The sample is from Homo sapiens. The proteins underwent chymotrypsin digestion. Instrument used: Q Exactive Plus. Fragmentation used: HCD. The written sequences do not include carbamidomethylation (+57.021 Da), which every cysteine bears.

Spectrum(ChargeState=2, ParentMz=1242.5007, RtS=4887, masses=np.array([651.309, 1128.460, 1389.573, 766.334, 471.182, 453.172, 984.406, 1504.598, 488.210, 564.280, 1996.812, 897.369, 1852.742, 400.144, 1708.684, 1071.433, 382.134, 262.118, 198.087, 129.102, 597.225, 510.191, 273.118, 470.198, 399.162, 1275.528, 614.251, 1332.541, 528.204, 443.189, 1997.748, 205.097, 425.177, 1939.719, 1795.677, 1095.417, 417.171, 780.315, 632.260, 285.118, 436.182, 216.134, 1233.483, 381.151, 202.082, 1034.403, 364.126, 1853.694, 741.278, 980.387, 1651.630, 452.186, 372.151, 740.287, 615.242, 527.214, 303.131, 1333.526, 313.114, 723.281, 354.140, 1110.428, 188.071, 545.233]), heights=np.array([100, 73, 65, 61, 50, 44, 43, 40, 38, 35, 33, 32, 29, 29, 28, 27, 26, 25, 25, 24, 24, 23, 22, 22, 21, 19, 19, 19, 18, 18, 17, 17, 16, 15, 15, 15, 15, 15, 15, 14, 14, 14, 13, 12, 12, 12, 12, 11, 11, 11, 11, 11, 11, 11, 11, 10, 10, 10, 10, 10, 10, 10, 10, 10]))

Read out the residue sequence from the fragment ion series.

The neutral mass is 2482.987 Da for the 2+ precursor at m/z 1242.5007.

y ions: C-terminus first, starting mass water plus a proton (19.018):
y1 205.097: +186.079 = W
y2 262.118: +57.021 = G
y4 436.182: +174.064 = tentatively S + S
y5 564.280: +128.098 = K
y6 651.309: +87.029 = S
y7 766.334: +115.025 = D
y8 897.369: +131.035 = M
y9 984.406: +87.037 = S
y10 1071.433: +87.027 = S
y11 1128.460: +57.027 = G
y12 1275.528: +147.068 = F
y13 1332.541: +57.013 = G
y14 1389.573: +57.032 = G
y15 1504.598: +115.025 = tentatively D
y17 1708.684: +204.086 = perhaps F + G (order unknown)
y19 1852.742: +144.058 = perhaps G + S (order unknown)
y21 1996.812: +144.070 = perhaps G + S (order unknown)
Delta mass, final y ion to intact peptide (MH+): 487.18 = a gap that this step does not resolve

b ions: N-terminus first, starting mass one proton (1.007):
b? 303.131: +302.124 = a gap that this step does not resolve
b? 417.171: +114.040 = N
b? 488.210: +71.039 = A
b? 545.233: +57.023 = G
b? 632.260: +87.027 = S

The steps fix <302.124>NAGS<144.058><204.086><115.025>GGFGSSMDSK<174.064>GW, where a mass stands for residues that they leave open.

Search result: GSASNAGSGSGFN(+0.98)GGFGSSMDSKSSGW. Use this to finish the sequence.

302.124 = GSAS (calculated 302.123)
144.058 = GS (calculated 144.053)
204.086 = GF (calculated 204.090)
115.025 = N(+0.98) (calculated 115.027)
174.064 = SS (calculated 174.064)
Its calculated mass is 2482.993 Da, and the precursor gives 2482.987.

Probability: 99%
Annotation: {"b3-H2O": 198.087, "internal SN": 202.082, "y1": 205.097, "internal SK": 216.134, "y2": 262.118, "internal ASN": 273.118, "b4-H2O": 285.118, "b4": 303.131, "b5-H2O": 399.162, "b5-NH3": 400.144, "b5": 417.171, "y4": 436.182, "b6-H2O": 470.198, "b6-NH3": 471.182, "b6": 488.210, "b7-H2O": 527.214, "b7-NH3": 528.204, "b7": 545.233, "y5": 564.280, "b8-H2O": 614.251, "b8-NH3": 615.242, "b8": 632.260, "y6": 651.309, "y7": 766.334, "y8": 897.369, "y9": 984.406, "y10": 1071.433, "y11": 1128.460, "precursor-H2O 2+": 1233.483, "y12": 1275.528, "y13": 1332.541, "y14": 1389.573, "y15": 1504.598, "y17": 1708.684, "y19": 1852.742, "y21": 1996.812}